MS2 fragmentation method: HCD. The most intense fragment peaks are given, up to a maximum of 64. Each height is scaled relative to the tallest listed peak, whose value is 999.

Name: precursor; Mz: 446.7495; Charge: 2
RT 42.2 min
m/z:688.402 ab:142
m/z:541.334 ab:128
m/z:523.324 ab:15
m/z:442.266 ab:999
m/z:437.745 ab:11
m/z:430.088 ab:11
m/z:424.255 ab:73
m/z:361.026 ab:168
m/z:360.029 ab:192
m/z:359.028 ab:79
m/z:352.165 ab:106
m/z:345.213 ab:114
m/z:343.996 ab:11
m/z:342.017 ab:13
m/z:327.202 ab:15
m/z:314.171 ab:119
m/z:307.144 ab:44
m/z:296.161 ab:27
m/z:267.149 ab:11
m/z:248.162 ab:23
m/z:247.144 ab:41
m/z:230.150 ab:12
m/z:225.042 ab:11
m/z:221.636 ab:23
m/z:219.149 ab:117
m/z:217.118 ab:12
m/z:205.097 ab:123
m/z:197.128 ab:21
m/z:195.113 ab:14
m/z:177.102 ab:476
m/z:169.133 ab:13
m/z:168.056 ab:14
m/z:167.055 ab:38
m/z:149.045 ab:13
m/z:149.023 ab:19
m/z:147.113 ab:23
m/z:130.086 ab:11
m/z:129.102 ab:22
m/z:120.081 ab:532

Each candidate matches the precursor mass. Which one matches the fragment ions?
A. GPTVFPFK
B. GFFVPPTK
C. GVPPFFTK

B.

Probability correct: 99%
Ion assignments: immonium F = 120.081; y1-H2O = 129.102; y1-NH3 = 130.086; y1 = 147.113; internal-VP-CO = 169.133; a2 = 177.102; internal-PP = 195.113; internal-VP = 197.128; b2 = 205.097; internal-FV-CO = 219.149; y4^2 = 221.636; y2-H2O = 230.150; internal-FV = 247.144; y2 = 248.162; internal-PPT = 296.161; y3-H2O = 327.202; y3 = 345.213; b3 = 352.165; y4-H2O = 424.255; parent-H2O^2 = 437.745; y4 = 442.266; y5-H2O = 523.324; y5 = 541.334; y6 = 688.402